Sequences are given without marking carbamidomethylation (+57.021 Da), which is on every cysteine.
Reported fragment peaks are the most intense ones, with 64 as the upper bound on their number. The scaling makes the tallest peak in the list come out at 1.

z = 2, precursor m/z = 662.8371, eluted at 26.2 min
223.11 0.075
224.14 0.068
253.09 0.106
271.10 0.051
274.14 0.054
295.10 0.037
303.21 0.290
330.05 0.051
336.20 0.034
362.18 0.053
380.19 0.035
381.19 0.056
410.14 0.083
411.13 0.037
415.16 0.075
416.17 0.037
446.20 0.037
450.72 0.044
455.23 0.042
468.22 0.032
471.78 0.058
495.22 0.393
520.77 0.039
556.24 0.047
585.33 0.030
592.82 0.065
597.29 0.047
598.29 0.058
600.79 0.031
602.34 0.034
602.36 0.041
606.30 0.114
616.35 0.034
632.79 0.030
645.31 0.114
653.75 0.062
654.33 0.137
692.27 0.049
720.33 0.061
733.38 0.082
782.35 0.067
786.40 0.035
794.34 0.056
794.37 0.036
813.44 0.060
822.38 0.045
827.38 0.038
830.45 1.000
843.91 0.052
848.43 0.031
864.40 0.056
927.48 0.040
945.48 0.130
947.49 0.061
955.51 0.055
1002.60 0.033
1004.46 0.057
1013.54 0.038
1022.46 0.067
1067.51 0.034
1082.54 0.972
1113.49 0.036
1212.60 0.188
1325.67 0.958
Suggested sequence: LEHDPMALDKR
Certainty: 99%
Modifications: none; Precursor error: -0.7 ppm; Intensity explained: 52%; Cleavages seen: 7 of 10; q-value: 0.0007; Protein: Small ribosomal subunit protein uS3 (rpsC, B8H4E0); Taxon: Caulobacter vibrioides; Peptide ends: one end was not made by the enzyme
Fragment annotation: y2 303.21, y5 602.36, y7 830.45, y8 945.48, y9 1082.54, y10^2+ 606.30, b3 380.19, b4 495.22, b7 794.34, b9 1022.46, y5-17 585.33, y7-17 813.44, y8-18 927.48, y10-18^2+ 597.29, b3-18 362.18, b9-18 1004.46, parent-17^2+ 654.33, int. HD 253.09

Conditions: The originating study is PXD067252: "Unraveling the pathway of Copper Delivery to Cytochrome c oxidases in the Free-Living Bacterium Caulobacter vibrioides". Sampled organism(s): Caulobacter vibrioides NA1000. The sample: strain: NA1000; material: whole cells. Digestion of the proteins employed trypsin. MS/MS acquired on timsTOF Pro.